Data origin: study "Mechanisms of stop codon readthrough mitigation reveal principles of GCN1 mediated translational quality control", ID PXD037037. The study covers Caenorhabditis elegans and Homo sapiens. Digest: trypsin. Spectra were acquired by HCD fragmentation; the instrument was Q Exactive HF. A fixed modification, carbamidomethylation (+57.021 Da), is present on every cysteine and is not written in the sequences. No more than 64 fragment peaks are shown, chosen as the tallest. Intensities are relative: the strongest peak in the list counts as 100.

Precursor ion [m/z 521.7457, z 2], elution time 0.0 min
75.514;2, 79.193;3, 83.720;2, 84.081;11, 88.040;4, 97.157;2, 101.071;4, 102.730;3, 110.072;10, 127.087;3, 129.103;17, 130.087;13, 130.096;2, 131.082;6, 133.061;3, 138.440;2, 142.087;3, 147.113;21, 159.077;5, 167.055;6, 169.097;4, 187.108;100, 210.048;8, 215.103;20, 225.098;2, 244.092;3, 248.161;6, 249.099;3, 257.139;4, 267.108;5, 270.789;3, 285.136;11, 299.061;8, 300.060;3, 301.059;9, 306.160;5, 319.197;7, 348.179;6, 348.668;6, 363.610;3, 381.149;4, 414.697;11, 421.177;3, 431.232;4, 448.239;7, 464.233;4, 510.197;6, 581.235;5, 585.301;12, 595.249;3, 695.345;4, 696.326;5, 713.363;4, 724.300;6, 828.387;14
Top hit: DVDQHEATK
Confidence: very high
PTMs: none
Calculated mass: 1041.4727 Da
Error: +4.0 ppm
Share of listed intensity explained: 72%
Bonds covered: 8 of 8
Organism: Caenorhabditis elegans
Order not shown by the fragments: none
Peak assignments:
84.08 → imm. K-NH3
88.04 → a(1)
101.07 → imm. Q
110.07 → imm. H
129.10 → y(1)-H2O
130.09 → y(1)-NH3
147.11 → y(1)
187.11 → a(2)
215.10 → b(2)
244.09 → internal DQ
248.16 → y(2)
249.10 → internal HE-H2O
267.11 → internal HE
319.20 → y(3)
348.18 → y(6)-H2O(2+)
348.67 → y(6)-NH3(2+)
414.70 → y(7)(2+)
448.24 → y(4)
464.23 → y(8)(2+)
510.20 → internal DQHE
585.30 → y(5)
595.25 → b(5)
695.35 → y(6)-H2O
696.33 → y(6)-NH3
713.36 → y(6)
724.30 → b(6)
828.39 → y(7)